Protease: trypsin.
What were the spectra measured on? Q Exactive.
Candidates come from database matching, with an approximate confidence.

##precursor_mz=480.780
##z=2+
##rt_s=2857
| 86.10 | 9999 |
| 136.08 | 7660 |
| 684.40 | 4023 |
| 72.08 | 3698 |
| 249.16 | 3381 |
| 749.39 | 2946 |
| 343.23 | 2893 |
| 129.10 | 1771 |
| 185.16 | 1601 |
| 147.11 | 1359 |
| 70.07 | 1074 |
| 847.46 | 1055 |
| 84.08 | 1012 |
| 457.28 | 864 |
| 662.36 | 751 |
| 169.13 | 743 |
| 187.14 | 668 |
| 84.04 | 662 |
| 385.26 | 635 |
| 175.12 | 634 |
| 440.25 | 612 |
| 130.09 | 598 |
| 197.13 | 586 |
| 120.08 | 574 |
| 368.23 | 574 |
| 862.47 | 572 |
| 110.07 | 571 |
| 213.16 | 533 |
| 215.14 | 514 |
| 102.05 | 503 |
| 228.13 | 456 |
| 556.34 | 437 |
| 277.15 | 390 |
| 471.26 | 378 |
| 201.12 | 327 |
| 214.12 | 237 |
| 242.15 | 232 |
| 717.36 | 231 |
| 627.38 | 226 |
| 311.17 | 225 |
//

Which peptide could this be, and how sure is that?
LYGAVNPVK [0.99]

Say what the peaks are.
y1+ +K 147.11, y3+ +PV 343.23, y4+ +N 457.28, y5+ +V 556.34, y6+ +A 627.38, y7+ +G 684.40, y8+ +Y 847.46, b2+ +LY 277.15, y1-H2O+ 129.10, y1-NH3+ 130.09, y4-NH3+ 440.25, a2+ 249.16, int. PV-CO 169.13, int. PV 197.13, int. VN 214.12, int. GAV 228.13, int. VNP 311.17, Imm-P 70.07, Imm-V 72.08, Imm-K-NH3 84.08, Imm-L/I 86.10, Imm-Y 136.08